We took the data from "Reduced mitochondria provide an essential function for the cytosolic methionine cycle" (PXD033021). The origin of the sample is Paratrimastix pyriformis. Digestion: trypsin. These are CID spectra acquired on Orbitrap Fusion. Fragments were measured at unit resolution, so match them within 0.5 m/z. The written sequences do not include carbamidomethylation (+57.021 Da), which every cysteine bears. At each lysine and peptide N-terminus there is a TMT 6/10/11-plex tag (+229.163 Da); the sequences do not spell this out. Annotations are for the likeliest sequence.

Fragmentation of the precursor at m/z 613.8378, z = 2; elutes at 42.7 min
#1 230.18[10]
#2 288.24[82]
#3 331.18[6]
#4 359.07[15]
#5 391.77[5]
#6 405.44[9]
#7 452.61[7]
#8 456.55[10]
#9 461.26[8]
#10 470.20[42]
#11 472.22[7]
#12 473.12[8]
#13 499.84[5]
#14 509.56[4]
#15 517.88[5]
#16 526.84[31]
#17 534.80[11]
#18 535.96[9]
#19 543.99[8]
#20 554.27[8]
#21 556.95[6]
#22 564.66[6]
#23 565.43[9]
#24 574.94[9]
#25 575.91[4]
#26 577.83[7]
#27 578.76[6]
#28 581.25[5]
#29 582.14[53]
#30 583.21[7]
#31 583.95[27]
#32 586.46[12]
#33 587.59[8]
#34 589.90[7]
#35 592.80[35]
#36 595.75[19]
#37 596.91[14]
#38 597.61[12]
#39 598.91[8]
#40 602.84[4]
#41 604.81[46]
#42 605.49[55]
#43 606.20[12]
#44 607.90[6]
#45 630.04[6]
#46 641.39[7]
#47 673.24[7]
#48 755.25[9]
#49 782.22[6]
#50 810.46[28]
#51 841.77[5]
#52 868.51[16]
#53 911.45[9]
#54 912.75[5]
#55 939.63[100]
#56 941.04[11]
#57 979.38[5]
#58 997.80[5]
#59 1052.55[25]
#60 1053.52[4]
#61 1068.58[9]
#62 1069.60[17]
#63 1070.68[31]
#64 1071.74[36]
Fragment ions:
m/z 288.24: y2
m/z 331.18: a1
m/z 470.20: b6 2+
m/z 472.22: b2
m/z 526.84: b7 2+
m/z 554.27: y4
m/z 586.46: b3
m/z 604.81: parent-H2O 2+
m/z 641.39: y5
m/z 810.46: b5
m/z 868.51: y7
m/z 939.63: b6
m/z 1052.55: b7
m/z 1053.52: b7 isotope
Peptide candidates:
* ELNSHELR (99%)
Formula: C49[13C]4H88N15[15N]O17
Mass error: -0.6 ppm
Intensity explained: 41%
Bond coverage: 7 of 7
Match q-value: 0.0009
Protein's organism: Paratrimastix pyriformis
Precursor neutral mass: 1225.661 Da